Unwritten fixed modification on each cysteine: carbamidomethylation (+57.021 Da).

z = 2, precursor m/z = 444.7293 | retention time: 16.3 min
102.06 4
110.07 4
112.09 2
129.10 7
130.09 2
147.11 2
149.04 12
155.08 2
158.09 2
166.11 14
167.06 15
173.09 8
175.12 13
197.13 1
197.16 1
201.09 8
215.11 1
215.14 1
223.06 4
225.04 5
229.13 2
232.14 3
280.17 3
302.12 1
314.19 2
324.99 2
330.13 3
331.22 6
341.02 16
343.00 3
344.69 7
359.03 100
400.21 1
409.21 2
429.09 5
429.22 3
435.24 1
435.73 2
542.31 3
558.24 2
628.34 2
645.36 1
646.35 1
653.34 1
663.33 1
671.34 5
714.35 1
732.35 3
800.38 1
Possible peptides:
1. AEELDRR | 0.98
Molecular formula: C35H61N13O14
Monoisotopic mass: 887.4461 Da
Explained intensity: 25%
Residues whose order the peaks leave open: L4-D5
Assigned peaks: {"y1": 175.12, "y2": 331.22, "y4++": 280.17, "y5++": 344.69, "y6++": 409.21, "b2": 201.09, "b3": 330.13, "b5": 558.24, "y1-NH3": 158.09, "y2-NH3": 314.19, "y3-NH3": 429.22, "y4-NH3": 542.31, "y5-NH3": 671.34, "y6-NH3": 800.38, "y6-H2O++": 400.21, "a2": 173.09, "E immonium": 102.06, "R-NH3 immonium": 112.09}

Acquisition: Origin (species): Mus musculus. Experimental condition: genotype: wild type; material: lung; extract: integral membrane fraction (carbonate-extracted); time: adult. Digestion protease: trypsin.